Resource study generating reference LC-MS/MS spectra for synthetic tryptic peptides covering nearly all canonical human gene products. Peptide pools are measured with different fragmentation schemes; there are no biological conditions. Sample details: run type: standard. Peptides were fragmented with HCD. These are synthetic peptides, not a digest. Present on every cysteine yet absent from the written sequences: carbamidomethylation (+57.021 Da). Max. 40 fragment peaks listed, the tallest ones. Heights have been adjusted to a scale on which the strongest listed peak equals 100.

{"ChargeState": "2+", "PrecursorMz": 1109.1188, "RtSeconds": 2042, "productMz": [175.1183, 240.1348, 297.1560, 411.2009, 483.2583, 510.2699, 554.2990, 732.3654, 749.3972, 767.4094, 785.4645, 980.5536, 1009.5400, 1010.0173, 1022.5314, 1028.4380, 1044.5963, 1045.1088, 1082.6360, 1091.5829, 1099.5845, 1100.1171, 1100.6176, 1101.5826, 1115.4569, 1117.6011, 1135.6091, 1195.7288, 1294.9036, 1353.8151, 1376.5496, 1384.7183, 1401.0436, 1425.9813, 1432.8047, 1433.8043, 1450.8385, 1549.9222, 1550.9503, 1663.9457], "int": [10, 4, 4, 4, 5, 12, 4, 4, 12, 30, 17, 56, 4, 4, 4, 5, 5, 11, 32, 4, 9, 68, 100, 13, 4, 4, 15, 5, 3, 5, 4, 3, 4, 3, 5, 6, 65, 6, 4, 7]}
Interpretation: EKPQANVPSALPSLPAGSGLKR
Confidence: probable
PTMs: none
Theoretical neutral mass: 2216.2277 Da
Cleavages seen: 10 of 21
Explained peaks:
y1	175.1183
b2-H2O	240.1348
int(PQA)	297.1560
int(PQAN)	411.2009
b4	483.2583
int(PQANV)	510.2699
b5	554.2990
b7-H2O	749.3972
b7	767.4094
y8	785.4645
y20^2	980.5536
b10	1022.5314
y21^2	1044.5963
y11	1082.6360
prec-H2O^2	1100.1171
prec-NH3^2	1100.6176
b11-H2O	1117.6011
b11	1135.6091
y12	1195.7288
b14	1432.8047
y15-NH3	1433.8043
y15	1450.8385
y16	1549.9222
y17	1663.9457